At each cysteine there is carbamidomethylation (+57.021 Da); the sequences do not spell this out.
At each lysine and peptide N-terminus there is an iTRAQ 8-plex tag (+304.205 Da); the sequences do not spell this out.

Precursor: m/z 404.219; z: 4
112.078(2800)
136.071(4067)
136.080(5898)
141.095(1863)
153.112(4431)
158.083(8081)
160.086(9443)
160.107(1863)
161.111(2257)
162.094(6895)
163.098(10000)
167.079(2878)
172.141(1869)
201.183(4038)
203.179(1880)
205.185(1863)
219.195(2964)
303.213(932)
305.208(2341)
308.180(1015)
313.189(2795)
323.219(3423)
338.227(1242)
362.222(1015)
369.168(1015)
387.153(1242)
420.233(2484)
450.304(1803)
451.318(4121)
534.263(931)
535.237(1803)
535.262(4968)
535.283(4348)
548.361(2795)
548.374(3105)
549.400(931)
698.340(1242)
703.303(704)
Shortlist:
* DDYPSSPPK (very high)
Modifications: only the fixed ones | Theoretical neutral mass: 1612.8558 Da | Intensity explained: 16% | Backbone bonds with an ion: 6 of 8 | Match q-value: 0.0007 | Residues whose order the peaks leave open: P4-S6
Fragment matches:
ion	m/z
y1	451.318
y2	548.374
y3++	323.219
b1	420.233
b2	535.262
b3	698.340

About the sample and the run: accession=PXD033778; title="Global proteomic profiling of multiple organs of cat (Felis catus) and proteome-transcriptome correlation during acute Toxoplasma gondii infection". The material is from Felis catus. Experimental condition: time: 7 days post-infection. Proteolysis: trypsin. Measurements were performed with TripleTOF 5600 as the instrument.